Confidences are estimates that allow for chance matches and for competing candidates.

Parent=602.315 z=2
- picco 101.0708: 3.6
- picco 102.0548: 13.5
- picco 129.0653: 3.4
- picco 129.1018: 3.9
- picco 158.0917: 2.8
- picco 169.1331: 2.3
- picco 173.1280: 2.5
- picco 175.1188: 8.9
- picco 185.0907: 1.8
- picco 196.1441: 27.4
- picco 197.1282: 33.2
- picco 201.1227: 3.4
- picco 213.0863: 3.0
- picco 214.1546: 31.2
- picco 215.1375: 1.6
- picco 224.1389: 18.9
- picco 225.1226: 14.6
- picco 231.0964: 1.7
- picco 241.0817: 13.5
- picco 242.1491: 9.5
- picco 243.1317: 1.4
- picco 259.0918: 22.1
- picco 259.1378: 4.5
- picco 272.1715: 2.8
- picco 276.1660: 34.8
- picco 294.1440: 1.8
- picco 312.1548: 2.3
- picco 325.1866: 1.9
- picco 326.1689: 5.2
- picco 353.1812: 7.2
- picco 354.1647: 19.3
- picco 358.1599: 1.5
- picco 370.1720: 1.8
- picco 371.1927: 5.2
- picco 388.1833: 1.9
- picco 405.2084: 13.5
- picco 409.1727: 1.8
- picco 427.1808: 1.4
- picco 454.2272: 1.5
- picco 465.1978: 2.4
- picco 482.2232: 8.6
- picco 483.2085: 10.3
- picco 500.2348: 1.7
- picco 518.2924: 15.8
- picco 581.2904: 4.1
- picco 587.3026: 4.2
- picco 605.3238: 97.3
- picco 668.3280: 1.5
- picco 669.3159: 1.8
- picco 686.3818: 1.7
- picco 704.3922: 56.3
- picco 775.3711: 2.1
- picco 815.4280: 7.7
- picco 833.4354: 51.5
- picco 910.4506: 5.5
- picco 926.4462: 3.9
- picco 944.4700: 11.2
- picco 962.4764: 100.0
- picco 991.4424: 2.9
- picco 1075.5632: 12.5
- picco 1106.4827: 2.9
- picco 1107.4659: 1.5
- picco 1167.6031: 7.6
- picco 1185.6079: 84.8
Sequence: QLEEVSLETR
Probability correct: 99%
Modified residues: none
Chemical formula: C50H86N14O20
Bonds covered: 9 of 9
Observed mass: 1202.615 Da
Stretches of unproven order: none
Identified fragments: 175.12 is y1 | 276.17 is y2 | 405.21 is y3 | 518.29 is y4 | 605.32 is y5 | 704.39 is y6 | 833.44 is y7 | 962.48 is y8 | 1075.56 is y9 | 242.15 is b2 | 371.19 is b3 | 500.23 is b4 | 158.09 is y1-NH3 | 259.14 is y2-NH3 | 388.18 is y3-NH3 | 686.38 is y6-H2O | 815.43 is y7-H2O | 944.47 is y8-H2O | 224.14 is b2-H2O | 225.12 is b2-NH3 | 353.18 is b3-H2O | 354.16 is b3-NH3 | 482.22 is b4-H2O | 483.21 is b4-NH3 | 581.29 is b5-H2O | 668.33 is b6-H2O | 910.45 is b8-H2O | 101.07 is a1 | 214.15 is a2 | 173.13 is int SL-CO | 201.12 is int SL | 213.09 is int ET-H2O | 215.14 is int LE-CO | 231.10 is int ET | 241.08 is int EE-H2O | 243.13 is int LE | 259.09 is int EE | 358.16 is int EEV | 102.05 is imm. E

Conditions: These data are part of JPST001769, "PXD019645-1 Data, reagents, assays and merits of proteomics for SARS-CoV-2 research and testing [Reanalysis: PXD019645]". Enzyme used for proteolysis: trypsin. For these measurements the instrument was Orbitrap Fusion Lumos.